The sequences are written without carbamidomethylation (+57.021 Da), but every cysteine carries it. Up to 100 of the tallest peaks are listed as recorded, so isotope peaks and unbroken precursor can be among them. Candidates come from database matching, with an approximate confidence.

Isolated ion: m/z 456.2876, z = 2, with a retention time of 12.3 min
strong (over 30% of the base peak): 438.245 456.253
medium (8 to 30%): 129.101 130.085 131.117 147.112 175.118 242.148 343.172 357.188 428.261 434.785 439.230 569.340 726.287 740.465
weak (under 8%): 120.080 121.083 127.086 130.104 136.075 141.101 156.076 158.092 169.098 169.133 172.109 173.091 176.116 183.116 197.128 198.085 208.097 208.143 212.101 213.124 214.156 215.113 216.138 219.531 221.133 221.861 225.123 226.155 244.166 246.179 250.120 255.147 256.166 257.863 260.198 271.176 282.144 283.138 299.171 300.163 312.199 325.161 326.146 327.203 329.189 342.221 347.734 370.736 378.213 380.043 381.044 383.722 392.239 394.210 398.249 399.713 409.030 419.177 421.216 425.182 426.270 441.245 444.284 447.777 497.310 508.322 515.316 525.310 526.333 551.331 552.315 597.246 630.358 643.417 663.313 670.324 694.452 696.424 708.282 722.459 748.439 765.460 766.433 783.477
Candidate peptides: {"K(carb)PKATPVK": 0.85}
PTMs: carbamylation on K1
Formula: C41H74N12O11
Calculated monoisotopic mass: 910.5600 Da
Precursor error: +0.7 ppm
Observed mass: 910.561 Da
Order not shown by the fragments: none
Peak assignments: 129.101 y1-H2O | 147.112 y1 | 740.465 y7 | 569.340 b5 | 130.085 y1-NH3 | 722.459 y7-H2O | 370.736 y7++ | 551.331 b5-H2O | 643.417 y6 | 552.315 b5-NH3 | 765.460 b7 | 426.270 y4-H2O | 515.316 y5 | 447.777 precursor-NH3++ | 748.439 b7-NH3 | 444.284 y4 | 246.179 y2 | 130.104 y1-H2O isotope | 497.310 y5-H2O

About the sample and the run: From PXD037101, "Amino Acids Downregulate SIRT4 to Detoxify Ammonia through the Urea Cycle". The biological source of the sample is Mus musculus. Sample details: material: liver; extract: carbamyl-lysine peptide immunoenrichment. The enzyme used for digestion was trypsin. Recorded with HCD fragmentation (instrument: Orbitrap Fusion Lumos).